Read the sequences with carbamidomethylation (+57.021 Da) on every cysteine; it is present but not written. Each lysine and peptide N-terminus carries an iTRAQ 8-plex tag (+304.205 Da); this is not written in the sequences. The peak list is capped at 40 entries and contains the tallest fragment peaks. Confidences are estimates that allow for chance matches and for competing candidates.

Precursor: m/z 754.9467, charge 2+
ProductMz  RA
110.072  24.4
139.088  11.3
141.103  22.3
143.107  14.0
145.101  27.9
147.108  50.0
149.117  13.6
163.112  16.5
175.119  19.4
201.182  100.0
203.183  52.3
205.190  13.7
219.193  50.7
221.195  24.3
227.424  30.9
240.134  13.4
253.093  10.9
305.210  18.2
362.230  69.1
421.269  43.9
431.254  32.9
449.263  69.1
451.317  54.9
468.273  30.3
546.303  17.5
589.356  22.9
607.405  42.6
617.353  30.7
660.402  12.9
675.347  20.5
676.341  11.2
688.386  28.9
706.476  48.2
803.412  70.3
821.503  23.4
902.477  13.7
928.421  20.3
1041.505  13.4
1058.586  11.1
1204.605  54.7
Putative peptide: GSPAAN[Deamidated]VGVK (99%)
Mods: deamidation on N6 | Bond coverage: 7 of 9
Interpreted peaks: [(240.134, "internal-PAA"), (305.210, "intact tag"), (362.230, "b(1)"), (421.269, "a(2)"), (431.254, "b(2)-H2O"), (449.263, "b(2)"), (451.317, "y(1)"), (589.356, "a(4)"), (607.405, "y(3)"), (617.353, "b(4)"), (688.386, "b(5)"), (706.476, "y(4)"), (803.412, "b(6)"), (821.503, "y(5)"), (902.477, "b(7)"), (1058.586, "b(9)")]

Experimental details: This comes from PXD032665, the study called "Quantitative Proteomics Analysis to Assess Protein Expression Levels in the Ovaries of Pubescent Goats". Species of origin: Capra hircus. Conditions of this sample: strain: Anhui white goat; material: ovary; itraq mix: prepubertal and pubertal ovaries. Proteolytic enzyme: trypsin. The spectra were recorded on Q Exactive HF.